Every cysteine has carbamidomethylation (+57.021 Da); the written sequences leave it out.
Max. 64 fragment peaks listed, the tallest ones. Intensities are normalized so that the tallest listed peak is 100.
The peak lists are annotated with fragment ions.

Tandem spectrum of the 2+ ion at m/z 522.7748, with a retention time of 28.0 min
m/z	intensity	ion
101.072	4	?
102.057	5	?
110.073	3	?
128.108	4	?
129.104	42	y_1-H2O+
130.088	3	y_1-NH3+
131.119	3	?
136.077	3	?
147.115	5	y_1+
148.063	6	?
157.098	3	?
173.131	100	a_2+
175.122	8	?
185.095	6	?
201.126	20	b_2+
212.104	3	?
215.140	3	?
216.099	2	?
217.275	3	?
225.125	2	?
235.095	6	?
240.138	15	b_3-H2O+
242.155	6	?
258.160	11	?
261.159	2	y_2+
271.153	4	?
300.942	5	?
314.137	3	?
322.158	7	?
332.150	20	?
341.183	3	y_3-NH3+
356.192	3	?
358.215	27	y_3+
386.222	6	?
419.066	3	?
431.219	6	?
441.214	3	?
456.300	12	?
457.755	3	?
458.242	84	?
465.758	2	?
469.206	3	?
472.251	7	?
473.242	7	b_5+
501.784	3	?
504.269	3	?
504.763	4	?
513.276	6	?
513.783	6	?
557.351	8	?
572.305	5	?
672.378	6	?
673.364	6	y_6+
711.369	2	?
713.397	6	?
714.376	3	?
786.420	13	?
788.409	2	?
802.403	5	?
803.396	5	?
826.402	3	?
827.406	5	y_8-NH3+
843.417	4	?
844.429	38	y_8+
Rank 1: SIGNTVDPNK
Posterior probability: 0.90
Could also be: -
PTMs: none | Precursor mass error: +9.9 ppm | Matched intensity: 45% | Protein match: Isoleucine--tRNA ligase (ileS, A0A1D2JR27)

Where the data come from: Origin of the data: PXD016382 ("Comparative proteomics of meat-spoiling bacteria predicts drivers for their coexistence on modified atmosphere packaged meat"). Conditions of this sample: material: bacterial cells; medium: meat simulation medium; time: exponential growth phase. The proteins underwent trypsin digestion. Instrument and fragmentation method: Q Exactive HF-X, HCD.